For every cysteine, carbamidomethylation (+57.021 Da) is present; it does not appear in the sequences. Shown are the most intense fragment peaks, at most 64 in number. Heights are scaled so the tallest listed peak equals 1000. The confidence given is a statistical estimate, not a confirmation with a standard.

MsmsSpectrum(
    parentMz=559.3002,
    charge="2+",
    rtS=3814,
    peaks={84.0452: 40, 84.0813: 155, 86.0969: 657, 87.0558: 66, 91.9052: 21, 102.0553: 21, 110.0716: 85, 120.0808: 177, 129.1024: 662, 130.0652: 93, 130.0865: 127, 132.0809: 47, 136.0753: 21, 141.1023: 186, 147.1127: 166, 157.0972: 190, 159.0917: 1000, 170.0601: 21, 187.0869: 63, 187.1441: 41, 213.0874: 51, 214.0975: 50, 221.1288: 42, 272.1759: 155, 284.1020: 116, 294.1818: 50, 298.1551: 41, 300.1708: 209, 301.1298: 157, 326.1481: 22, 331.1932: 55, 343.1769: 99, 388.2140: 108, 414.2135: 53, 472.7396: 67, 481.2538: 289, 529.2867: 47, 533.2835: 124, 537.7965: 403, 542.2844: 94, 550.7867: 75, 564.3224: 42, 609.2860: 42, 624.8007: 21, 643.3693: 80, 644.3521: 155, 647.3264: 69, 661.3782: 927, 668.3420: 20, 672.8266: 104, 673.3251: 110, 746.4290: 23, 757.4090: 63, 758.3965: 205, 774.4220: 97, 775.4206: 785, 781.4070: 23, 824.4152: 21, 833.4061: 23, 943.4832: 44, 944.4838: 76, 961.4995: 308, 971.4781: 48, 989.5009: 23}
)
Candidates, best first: {"[Carbamyl]-LWNPRNFK": 0.99}
Calculated mass: 1116.5829 Da; Precursor mass error: +2.7 ppm; Explained intensity: 70%; Organism: Homo sapiens; Measured neutral mass: 1116.586 Da
Fragment ions:
84.0813 imm. K-NH3
86.0969 imm. L/I
87.0558 imm. N
120.0808 imm. F
129.1024 a1
130.0865 y1-NH3
147.1127 y1
157.0972 b1
159.0917 imm. W
294.1818 y2
301.1298 int. WN
331.1932 y5++
343.1769 b2
388.2140 y6++
472.7396 y7-NH3++
481.2538 y7++
550.7867 prec-NH3++
564.3224 y4
644.3521 y5-NH3
661.3782 y5
758.3965 y6-NH3
775.4206 y6
824.4152 b6
943.4832 a7
961.4995 y7
971.4781 b7

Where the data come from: Sample: Homo sapiens. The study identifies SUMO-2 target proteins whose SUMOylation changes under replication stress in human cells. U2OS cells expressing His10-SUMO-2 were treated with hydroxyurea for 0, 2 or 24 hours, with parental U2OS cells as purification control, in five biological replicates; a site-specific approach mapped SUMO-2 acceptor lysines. Experimental condition: strain: U2OS; treatment: hydroxyurea; time: 2 h; extract: His10-SUMO-2 conjugate purification (denaturing). Enzyme used for proteolysis: trypsin. Spectra were acquired by HCD fragmentation.